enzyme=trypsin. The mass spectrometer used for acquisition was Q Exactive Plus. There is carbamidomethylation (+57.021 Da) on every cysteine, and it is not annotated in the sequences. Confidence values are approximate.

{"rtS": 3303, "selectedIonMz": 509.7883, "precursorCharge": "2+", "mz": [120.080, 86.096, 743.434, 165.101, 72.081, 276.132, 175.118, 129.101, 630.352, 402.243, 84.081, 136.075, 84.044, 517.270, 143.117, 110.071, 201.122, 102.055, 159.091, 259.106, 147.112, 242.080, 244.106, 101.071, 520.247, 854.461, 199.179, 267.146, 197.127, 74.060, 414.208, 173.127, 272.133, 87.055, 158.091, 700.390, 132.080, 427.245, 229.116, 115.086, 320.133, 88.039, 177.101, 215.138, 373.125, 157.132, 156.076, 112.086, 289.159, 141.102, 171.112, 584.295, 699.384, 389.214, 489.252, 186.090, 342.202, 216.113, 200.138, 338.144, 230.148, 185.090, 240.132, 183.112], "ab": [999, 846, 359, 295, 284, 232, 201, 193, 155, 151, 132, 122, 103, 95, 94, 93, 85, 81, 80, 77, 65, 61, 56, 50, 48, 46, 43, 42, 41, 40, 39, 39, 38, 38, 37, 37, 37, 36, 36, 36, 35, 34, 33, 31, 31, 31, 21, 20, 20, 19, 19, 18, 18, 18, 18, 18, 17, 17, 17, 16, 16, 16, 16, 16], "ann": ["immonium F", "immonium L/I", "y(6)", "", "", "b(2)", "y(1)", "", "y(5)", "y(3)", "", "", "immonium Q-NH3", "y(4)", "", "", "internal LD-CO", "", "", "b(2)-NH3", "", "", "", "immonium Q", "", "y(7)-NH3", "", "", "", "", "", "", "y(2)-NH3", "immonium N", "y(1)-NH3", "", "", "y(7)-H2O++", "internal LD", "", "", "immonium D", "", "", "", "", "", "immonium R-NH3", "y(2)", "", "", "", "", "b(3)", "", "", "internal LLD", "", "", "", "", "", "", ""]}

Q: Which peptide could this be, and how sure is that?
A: FQLLDLNR
Est. probability: 0.99

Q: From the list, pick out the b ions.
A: b2 and b3.